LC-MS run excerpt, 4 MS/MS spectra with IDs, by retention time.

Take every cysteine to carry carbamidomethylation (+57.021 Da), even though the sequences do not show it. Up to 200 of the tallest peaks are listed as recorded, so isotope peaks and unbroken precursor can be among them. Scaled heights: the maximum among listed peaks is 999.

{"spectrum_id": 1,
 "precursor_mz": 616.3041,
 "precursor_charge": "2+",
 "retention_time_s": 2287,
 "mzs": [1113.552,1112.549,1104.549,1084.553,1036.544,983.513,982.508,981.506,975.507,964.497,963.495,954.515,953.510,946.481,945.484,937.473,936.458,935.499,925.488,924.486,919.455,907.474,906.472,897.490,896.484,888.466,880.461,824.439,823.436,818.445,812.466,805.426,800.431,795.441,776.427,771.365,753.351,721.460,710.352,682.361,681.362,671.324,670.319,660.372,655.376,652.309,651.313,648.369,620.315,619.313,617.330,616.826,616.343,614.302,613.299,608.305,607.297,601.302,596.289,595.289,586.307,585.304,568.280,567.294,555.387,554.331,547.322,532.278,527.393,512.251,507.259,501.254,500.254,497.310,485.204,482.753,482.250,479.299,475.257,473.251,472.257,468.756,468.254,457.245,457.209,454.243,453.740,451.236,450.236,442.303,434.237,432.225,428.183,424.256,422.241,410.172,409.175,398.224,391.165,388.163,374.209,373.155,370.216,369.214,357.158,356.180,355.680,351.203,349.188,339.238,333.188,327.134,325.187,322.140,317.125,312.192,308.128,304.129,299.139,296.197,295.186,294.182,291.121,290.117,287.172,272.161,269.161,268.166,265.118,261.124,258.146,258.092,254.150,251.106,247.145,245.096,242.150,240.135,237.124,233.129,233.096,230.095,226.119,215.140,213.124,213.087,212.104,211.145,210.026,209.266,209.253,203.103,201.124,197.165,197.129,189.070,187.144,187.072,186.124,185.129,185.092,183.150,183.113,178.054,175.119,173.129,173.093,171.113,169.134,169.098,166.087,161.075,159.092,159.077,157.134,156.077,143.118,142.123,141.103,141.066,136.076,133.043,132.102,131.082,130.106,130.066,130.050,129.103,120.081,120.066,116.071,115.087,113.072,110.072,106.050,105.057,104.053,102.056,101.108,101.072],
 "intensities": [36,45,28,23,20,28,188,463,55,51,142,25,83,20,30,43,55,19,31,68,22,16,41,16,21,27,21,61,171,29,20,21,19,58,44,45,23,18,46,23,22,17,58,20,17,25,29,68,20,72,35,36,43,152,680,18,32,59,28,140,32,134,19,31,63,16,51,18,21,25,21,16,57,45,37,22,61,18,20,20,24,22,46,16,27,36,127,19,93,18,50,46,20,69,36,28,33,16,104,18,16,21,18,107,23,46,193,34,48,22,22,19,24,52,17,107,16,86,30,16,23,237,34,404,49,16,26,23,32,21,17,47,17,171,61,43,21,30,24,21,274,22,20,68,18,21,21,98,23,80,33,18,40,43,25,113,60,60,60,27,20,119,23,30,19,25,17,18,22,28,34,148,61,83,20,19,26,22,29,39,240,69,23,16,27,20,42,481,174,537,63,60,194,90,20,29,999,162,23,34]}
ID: KGTYYPLTGMT (99%)
Fragment annotation: 104.053 is immonium M, 613.299 is b5, 120.066 is y1, 981.506 is b9, 290.117 is y3-H2O, 233.096 is y2-H2O, 136.076 is immonium Y, 294.182 is PLT-H2O internal, 355.680 is b6^2, 982.508 is b9 13C, 823.436 is b7, 251.106 is y2, 102.056 is y1-H2O, 614.302 is b5 13C, 161.075 is GM-CO internal, 963.495 is b9-H2O, 595.289 is b5-H2O, 585.304 is a5, 453.740 is b8-H2O^2, 183.150 is PL-CO internal, 189.070 is GM internal, 369.214 is PLTG internal, 312.192 is PLT internal, 391.165 is y4-H2O, 211.145 is PL internal, 450.236 is b4, 304.129 is GTY-H2O internal, 159.077 is GT internal, 953.510 is a9, 619.313 is y6, 924.486 is b8, 215.140 is LT internal, 482.250 is b9-H2O^2, 824.439 is b7 13C, 186.124 is b2, 187.144 is LT-CO internal, 601.302 is y6-H2O, 795.441 is a7, 500.254 is PLTGM internal, 322.140 is GTY internal, 964.497 is b9-H2O 13C, 287.172 is b3, 356.180 is b6^2 13C, 432.225 is b4-H2O, 710.352 is b6, 1112.549 is b10, 906.472 is b8-H2O, 141.066 is GT-H2O internal, 485.204 is GTYY internal, 422.241 is a4, 1113.552 is b10 13C, 454.243 is b8-H2O^2 13C, 291.121 is y3-H2O 13C, 409.175 is y4, 607.297 is p-H2O^2, 586.307 is a5 13C, 265.118 is TY internal, 925.488 is b8 13C, 299.139 is YY-CO internal, 105.057 is immonium M 13C, 596.289 is b5-H2O 13C, 169.098 is b2-NH3, 410.172 is TYY-H2O internal, 983.513 is b9 13C2, 269.161 is b3-H2O, 197.129 is LT-H2O internal, 954.515 is a9 13C, 237.124 is TY-CO internal, 682.361 is a6, 295.186 is PLT-H2O internal 13C, 1084.553 is a10, 101.108 is a1, 482.753 is b9-H2O^2 13C, 805.426 is b7-H2O, 261.124 is YP internal, 896.484 is a8, 233.129 is YP-CO internal, 475.257 is YPLT internal, 620.315 is y6 13C, 428.183 is TYY internal, 327.134 is YY internal, 451.236 is b4 13C, 370.216 is PLTG internal 13C, 254.150 is LTG-H2O internal, 907.474 is b8-H2O 13C, 272.161 is LTG internal, 308.128 is y3, 374.209 is YPL internal, 131.082 is GT-CO internal, 501.254 is PLTGM internal 13C, 897.490 is a8 13C

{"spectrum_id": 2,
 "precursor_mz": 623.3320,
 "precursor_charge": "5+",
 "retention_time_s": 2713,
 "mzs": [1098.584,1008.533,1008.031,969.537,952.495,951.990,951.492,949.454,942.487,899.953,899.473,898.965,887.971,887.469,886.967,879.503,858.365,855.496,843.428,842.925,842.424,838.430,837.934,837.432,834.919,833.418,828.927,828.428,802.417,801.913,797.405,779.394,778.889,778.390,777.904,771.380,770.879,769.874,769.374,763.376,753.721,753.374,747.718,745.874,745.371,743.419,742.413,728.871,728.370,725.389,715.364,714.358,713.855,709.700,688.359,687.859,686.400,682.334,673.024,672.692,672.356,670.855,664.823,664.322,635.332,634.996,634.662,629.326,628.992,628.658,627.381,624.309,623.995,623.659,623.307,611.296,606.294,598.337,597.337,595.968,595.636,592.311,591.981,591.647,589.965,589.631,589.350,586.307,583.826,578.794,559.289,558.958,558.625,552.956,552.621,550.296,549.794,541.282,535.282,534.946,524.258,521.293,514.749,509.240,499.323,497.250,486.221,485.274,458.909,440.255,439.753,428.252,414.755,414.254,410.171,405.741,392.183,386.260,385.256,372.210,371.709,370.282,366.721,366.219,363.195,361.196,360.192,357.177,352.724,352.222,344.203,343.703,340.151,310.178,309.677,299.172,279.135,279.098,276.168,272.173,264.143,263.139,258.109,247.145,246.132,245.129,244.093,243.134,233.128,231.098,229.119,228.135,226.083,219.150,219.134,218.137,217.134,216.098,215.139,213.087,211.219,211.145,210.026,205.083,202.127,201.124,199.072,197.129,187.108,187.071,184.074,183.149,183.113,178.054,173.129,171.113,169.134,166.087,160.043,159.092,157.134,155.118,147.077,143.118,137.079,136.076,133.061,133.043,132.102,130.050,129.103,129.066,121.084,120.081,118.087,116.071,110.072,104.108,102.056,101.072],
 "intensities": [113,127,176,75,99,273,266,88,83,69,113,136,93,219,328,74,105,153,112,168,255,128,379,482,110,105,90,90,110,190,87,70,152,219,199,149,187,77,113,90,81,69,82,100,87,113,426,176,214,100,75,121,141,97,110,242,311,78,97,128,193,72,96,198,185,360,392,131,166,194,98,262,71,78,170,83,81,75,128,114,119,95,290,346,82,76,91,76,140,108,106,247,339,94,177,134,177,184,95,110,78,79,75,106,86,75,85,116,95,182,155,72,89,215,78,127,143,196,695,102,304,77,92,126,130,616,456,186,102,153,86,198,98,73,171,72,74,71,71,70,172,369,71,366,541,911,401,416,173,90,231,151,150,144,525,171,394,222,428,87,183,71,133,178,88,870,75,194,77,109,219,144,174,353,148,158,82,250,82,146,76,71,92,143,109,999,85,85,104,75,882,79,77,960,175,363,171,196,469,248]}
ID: KKLEQDINELEVALDSANRARADADKTV (90%)
Fragment annotation: 129.103 is b2^2, 201.124 is y2-H2O, 219.134 is y2, 837.432 is y16^2, 102.056 is immonium E, 742.413 is b6, 634.662 is y18^3, 837.934 is y16^2 13C, 634.996 is y18^3 13C, 591.647 is y17^3, 558.625 is y16^3, 886.967 is y17^2, 371.709 is b6^2, 591.981 is y17^3 13C, 951.990 is y18^2 13C, 951.492 is y18^2, 101.072 is immonium Q, 558.958 is y16^3 13C, 687.859 is y13^2, 887.469 is y17^2 13C, 672.356 is y19^3, 801.913 is y15^2, 357.177 is QDI internal, 635.332 is y18^3 13C2, 541.282 is b9-NH3^2, 549.794 is b9^2, 1008.031 is y19^2, 118.087 is y1, 855.496 is b7, 550.296 is b9^2 13C, 363.195 is b6-NH3^2, 597.337 is b10-H2O^2, 838.430 is y16^2 13C2, 672.692 is y19^3 13C, 1008.533 is y19^2 13C, 485.274 is b8^2, 1098.584 is b9, 743.419 is b6 13C, 688.359 is y13^2 13C, 802.417 is y15^2 13C, 534.946 is y15^3, 559.289 is y16^3 13C2, 372.210 is b6^2 13C, 745.874 is y14^2 13C, 725.389 is b6-NH3, 952.495 is y18^2 13C2, 627.381 is b5, 673.024 is y19^3 13C2, 592.311 is y17^3 13C2, 535.282 is y15^3 13C, 458.909 is y13^3, 887.971 is y17^2 13C2, 828.927 is y16-H2O^2 13C, 828.428 is y16-H2O^2, 202.127 is y2-H2O 13C, 745.371 is y14^2, 499.323 is b4, 486.221 is LEQD internal, 942.487 is y18-H2O^2, 370.282 is b3, 969.537 is b8, 497.250 is y14^3, 428.252 is b7^2, 670.855 is b11^2, 258.109 is ADA internal

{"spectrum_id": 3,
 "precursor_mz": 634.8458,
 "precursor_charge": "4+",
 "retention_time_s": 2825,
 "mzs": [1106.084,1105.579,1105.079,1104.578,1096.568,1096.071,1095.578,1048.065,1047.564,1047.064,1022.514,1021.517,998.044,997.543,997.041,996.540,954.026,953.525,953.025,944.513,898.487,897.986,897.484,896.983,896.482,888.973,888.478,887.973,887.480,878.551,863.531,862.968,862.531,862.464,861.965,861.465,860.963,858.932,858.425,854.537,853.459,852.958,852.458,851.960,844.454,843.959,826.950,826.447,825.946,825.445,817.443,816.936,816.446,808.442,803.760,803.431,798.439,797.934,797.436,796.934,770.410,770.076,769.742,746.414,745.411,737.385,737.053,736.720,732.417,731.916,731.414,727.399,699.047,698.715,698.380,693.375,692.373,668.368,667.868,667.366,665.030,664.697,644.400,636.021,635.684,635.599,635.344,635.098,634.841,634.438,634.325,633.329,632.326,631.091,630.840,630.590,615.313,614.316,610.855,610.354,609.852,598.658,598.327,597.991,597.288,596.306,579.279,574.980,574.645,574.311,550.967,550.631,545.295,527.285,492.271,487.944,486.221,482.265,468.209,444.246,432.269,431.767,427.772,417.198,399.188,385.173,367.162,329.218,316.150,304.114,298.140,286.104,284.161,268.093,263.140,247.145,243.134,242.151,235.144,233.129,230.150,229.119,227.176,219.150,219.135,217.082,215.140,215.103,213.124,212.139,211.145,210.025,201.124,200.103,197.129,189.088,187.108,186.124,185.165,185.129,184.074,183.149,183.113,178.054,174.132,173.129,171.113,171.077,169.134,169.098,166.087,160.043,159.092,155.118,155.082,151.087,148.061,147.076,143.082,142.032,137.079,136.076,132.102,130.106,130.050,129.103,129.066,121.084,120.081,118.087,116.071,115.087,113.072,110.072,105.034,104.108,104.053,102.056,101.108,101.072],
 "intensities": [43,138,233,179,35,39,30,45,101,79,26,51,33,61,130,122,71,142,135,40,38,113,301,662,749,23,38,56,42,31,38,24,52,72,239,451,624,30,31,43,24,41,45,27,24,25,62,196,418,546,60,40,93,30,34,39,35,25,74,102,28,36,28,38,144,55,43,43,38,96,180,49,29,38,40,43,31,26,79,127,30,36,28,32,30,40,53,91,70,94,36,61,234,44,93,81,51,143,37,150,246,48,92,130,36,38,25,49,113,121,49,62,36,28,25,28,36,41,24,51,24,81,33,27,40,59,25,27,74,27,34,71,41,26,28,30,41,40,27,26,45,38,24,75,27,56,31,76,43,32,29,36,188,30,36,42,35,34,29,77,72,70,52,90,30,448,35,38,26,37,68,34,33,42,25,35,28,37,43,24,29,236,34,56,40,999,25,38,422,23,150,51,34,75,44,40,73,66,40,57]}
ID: KTVDTSIAAGMKDQLDRARFILS (99%)
Fragment annotation: 896.482 is y16^2, 896.983 is y16^2 13C, 860.963 is y15^2, 825.445 is y14^2, 861.465 is y15^2 13C, 120.081 is immonium F, 825.946 is y14^2 13C, 897.484 is y16^2 13C2, 609.852 is y10^2, 861.965 is y15^2 13C2, 632.326 is b6, 1105.079 is y20^2 13C, 826.447 is y14^2 13C2, 201.124 is y2-H2O, 731.414 is y12^2, 1104.578 is y20^2, 610.354 is y10^2 13C, 745.411 is b7, 614.316 is b6-H2O, 953.525 is y17^2 13C, 1105.579 is y20^2 13C2, 953.025 is y17^2, 997.041 is y18^2 13C, 597.991 is y16^3, 667.366 is y11^2, 996.540 is y18^2, 574.311 is y15^3, 574.645 is y15^3 13C, 897.986 is y16^2 13C3, 796.934 is y13^2, 1047.564 is y19^2 13C, 731.916 is y12^2 13C, 630.840 is p-NH3^4 13C, 816.446 is b8, 598.327 is y16^3 13C, 630.590 is p-NH3^4, 431.767 is y7^2, 1047.064 is y19^2, 667.868 is y11^2 13C, 185.129 is IA internal, 215.103 is VD internal, 797.436 is y13^2 13C, 316.150 is TVD internal, 104.053 is immonium M, 862.464 is y15^2 13C3, 286.104 is DTS-H2O internal, 954.026 is y17^2 13C2, 634.841 is p^4, 550.631 is y14^3, 826.950 is y14^2 13C3, 997.543 is y18^2 13C2, 633.329 is b6 13C, 817.443 is y14-NH3^2 13C, 101.072 is immonium Q, 217.082 is DT internal, 887.973 is y16-NH3^2, 737.385 is y20^3 13C2, 862.531 is y7, 444.246 is b4, 115.087 is AA-CO internal, 574.980 is y15^3 13C2, 550.967 is y14^3 13C, 727.399 is b7-H2O, 598.658 is y16^3 13C2, 1048.065 is y19^2 13C2, 852.458 is y15-NH3^2, 230.150 is b2, 631.091 is p-NH3^4 13C2, 1106.084 is y20^2 13C3, 736.720 is y20^3, 143.082 is AA internal, 213.124 is b2-NH3, 737.053 is y20^3 13C, 189.088 is TS internal, 887.480 is b9, 852.958 is y15-NH3^2 13C, 816.936 is y14-NH3^2, 698.380 is y19^3, 101.108 is a1, 242.151 is QL internal, 944.513 is b10, 803.431 is y22^3, 1096.071 is y20-H2O^2 13C, 698.715 is y19^3 13C, 888.478 is y16-NH3^2 13C, 171.077 is TS-H2O internal, 121.084 is immonium F 13C, 732.417 is y12^2 13C2, 863.531 is y7 13C, 746.414 is b7 13C, 229.119 is LD internal, 610.855 is y10^2 13C2, 770.076 is y21^3 13C, 664.697 is y18^3, 545.295 is b5, 798.439 is y13^2 13C3, 187.108 is VD-CO internal, 1096.568 is y20-H2O^2 13C2, 298.140 is TVD-H2O internal, 803.760 is y22^3 13C, 998.044 is y18^2 13C3, 212.139 is b2-H2O, 1095.578 is y20-H2O^2, 665.030 is y18^3 13C, 200.103 is AAG internal, 699.047 is y19^3 13C2, 527.285 is b5-H2O, 487.944 is y12^3, 769.742 is y21^3, 770.410 is y21^3 13C2, 417.198 is TVDT internal, 329.218 is b3, 219.135 is y2, 851.960 is y15-H2O^2, 304.114 is DTS internal, 668.368 is y11^2 13C2, 129.066 is AG internal, 797.934 is y13^2 13C2, 853.459 is y15-NH3^2 13C2, 432.269 is y7^2 13C, 227.176 is IL internal, 888.973 is y16-NH3^2 13C2

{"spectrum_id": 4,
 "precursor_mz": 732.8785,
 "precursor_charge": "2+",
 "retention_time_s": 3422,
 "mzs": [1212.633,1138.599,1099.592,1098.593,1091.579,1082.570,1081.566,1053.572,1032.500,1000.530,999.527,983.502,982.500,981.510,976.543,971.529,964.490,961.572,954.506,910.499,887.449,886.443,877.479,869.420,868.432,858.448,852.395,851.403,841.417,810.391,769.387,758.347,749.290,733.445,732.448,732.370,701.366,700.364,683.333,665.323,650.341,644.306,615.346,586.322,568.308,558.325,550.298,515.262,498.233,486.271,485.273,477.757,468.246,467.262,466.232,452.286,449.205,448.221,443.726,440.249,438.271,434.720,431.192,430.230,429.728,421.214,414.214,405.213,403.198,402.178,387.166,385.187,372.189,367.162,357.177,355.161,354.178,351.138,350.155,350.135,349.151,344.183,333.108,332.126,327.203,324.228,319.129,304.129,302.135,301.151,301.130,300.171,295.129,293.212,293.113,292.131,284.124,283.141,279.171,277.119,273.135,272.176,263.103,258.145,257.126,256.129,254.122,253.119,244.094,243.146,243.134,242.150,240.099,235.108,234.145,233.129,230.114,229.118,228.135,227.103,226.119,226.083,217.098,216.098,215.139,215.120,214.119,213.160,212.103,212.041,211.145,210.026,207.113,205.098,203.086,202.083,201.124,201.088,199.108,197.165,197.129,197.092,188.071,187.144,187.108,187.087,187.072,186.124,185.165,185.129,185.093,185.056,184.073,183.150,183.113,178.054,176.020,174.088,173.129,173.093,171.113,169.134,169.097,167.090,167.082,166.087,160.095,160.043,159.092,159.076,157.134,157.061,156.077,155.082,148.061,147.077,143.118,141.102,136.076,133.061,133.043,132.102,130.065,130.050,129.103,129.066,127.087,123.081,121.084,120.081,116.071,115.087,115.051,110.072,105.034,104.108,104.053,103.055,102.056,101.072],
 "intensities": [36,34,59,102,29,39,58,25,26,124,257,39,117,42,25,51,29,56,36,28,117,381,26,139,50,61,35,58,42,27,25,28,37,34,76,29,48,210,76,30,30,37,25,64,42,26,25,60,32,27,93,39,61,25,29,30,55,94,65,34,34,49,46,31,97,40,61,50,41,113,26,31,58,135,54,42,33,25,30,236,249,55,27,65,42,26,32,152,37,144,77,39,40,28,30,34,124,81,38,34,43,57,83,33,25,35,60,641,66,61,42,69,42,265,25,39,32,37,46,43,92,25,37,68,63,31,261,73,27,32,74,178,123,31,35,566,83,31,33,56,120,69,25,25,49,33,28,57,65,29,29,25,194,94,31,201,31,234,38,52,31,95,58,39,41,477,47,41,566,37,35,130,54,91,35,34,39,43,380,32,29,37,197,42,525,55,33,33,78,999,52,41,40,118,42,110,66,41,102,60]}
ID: KNELTNWIVNSF (99%)
Fragment annotation: 120.081 is immonium F, 253.119 is y2, 159.092 is immonium W, 202.083 is NS internal, 166.087 is y1, 886.443 is b7, 235.108 is y2-H2O, 214.119 is VN internal, 999.527 is b8, 349.151 is y3-H2O, 350.135 is y3-NH3, 174.088 is NS-CO internal, 700.364 is b6, 184.073 is NS-H2O internal, 301.151 is VNS internal, 869.420 is b7-NH3, 367.162 is y3, 1000.530 is b8 13C, 197.129 is LT-H2O internal, 887.449 is b7 13C, 982.500 is b8-NH3, 402.178 is TNW internal, 1098.593 is b9, 102.056 is immonium E, 448.221 is y4-H2O, 485.273 is b4, 226.119 is b2-NH3, 283.141 is VNS-H2O internal, 121.084 is immonium F 13C, 301.130 is NW internal, 683.333 is b6-NH3, 213.160 is IV internal, 216.098 is TN internal, 244.094 is NE internal, 185.165 is IV-CO internal, 443.726 is b7^2, 586.322 is b5, 215.139 is LT internal, 243.146 is b2, 468.246 is b4-NH3, 414.214 is NWI internal, 858.448 is a7, 254.122 is y2 13C, 515.262 is LTNW internal, 1099.592 is b9 13C, 1081.566 is b9-NH3, 372.189 is b3, 272.176 is WI-CO internal, 186.124 is VN-CO internal, 344.183 is ELT internal, 449.205 is y4-NH3, 357.177 is NEL internal, 971.529 is a8, 868.432 is b7-H2O, 434.720 is b7-H2O^2, 701.366 is b6 13C, 160.095 is immonium W 13C, 273.135 is NW-CO internal, 243.134 is EL internal, 355.161 is b3-NH3, 568.308 is b5-H2O, 327.203 is IVN internal, 981.510 is b8-H2O, 983.502 is b8-NH3 13C, 1082.570 is b9-NH3 13C, 300.171 is WI internal, 167.090 is y1 13C, 302.135 is NW internal 13C, 1212.633 is b10, 203.086 is NS internal 13C, 354.178 is b3-H2O, 215.120 is VN internal 13C, 650.341 is b11^2, 350.155 is y3-H2O 13C, 466.232 is y4, 486.271 is b4 13C, 558.325 is a5, 187.144 is LT-CO internal, 351.138 is y3-NH3 13C, 467.262 is b4-H2O, 226.083 is NE-H2O internal

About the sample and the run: The sample comes from Macrostomum lignano. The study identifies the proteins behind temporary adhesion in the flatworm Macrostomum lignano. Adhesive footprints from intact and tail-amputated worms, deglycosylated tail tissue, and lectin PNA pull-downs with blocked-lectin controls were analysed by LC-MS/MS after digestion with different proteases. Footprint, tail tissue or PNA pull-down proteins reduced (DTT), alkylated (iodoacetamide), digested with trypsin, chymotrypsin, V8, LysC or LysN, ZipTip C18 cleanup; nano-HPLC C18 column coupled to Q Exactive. Conditions of this sample: strain: DV1; material: tail tissue; extract: deglycosylated. The peptides result from digestion with Lys-N. Mass spectrometer Q Exactive, fragmentation HCD.